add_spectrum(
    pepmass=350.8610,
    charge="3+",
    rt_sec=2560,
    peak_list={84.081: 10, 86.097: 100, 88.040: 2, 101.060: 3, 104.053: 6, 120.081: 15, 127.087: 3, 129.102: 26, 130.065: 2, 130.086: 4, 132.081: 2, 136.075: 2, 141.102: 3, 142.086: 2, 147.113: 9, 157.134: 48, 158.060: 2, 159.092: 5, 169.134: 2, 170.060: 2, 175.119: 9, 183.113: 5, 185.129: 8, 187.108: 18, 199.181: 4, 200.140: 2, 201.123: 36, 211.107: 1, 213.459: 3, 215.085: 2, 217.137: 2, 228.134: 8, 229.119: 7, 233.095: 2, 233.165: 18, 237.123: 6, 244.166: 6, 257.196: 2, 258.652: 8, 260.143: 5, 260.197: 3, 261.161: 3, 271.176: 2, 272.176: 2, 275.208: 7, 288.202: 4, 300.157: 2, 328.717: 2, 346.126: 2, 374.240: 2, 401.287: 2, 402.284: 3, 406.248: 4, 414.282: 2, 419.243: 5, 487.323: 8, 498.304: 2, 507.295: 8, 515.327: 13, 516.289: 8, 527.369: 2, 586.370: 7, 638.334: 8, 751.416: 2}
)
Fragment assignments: y1 = 147.113, y2 = 275.208, y3 = 406.248, y4 = 507.295, y5 = 638.334, y6 = 751.416, b2 = 185.129, b3 = 300.157, y1-H2O = 129.102, y1-NH3 = 130.086, y2-H2O = 257.196, a2 = 157.134, internal LD-CO = 201.123, internal MT-H2O = 215.085, internal LD = 229.119, internal MT = 233.095, internal MK = 260.143, immonium K-NH3 = 84.081, immonium L/I = 86.097, immonium D = 88.040, immonium M = 104.053
Best candidate: ALDLMTMKK
P(correct): 99%
Mods: none; Monoisotopic mass: 1049.5613 Da; Explained intensity: 59%; Backbone bonds with an ion: 7 of 8; Protein: Septin (DPMN_159526, A0A9D4IMX2); Observed mass: 1049.561 Da; Residues whose order the peaks leave open: A1-L2

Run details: Organism: Dreissena polymorpha. The digesting enzyme was trypsin. The measurements were made on Q Exactive.